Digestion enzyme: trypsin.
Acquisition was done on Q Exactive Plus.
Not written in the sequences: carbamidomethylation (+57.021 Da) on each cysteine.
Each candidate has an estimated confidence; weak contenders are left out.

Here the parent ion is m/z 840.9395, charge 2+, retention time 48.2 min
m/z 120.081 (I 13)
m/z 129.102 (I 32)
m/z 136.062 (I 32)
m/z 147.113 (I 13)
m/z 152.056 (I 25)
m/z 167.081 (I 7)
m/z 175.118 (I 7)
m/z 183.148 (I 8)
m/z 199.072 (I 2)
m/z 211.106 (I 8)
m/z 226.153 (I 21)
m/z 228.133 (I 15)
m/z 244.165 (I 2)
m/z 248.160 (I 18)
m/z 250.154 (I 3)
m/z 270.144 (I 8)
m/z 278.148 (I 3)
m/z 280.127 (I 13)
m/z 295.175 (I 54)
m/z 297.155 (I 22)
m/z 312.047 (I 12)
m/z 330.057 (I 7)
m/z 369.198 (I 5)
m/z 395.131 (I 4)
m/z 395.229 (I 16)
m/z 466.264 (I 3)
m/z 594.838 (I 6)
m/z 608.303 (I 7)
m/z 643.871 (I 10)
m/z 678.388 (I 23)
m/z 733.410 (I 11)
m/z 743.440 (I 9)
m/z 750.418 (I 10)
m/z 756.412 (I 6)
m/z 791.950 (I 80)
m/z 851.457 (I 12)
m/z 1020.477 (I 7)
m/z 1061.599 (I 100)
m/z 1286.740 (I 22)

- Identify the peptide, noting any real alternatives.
  VQS(ph)PKPITGGLGAFTK
Estimated probability: 99%
Other contenders: none

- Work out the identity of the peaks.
  147.11 [y1]; 248.16 [y2]; 395.23 [y3]; 466.26 [y4]; 750.42 [y8]; 851.46 [y9]; 1061.60 [y11]; 1286.74 [y13]; 643.87 [y13^2+]; 228.13 [b2]; 395.13 [b3]; 608.30 [b12^2+]; 129.10 [y1-H2O]; 678.39 [y14-H3PO4^2+]; 211.11 [b2-NH3]; 297.16 [b3-H3PO4]; 594.84 [b13-H3PO4^2+]; 791.95 [precursor-H3PO4^2+]; 226.15 [PK internal]; 120.08 [immonium F]

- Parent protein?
  YEATS domain-containing protein 2 (YEATS2, Q9ULM3), residues 573 to 588.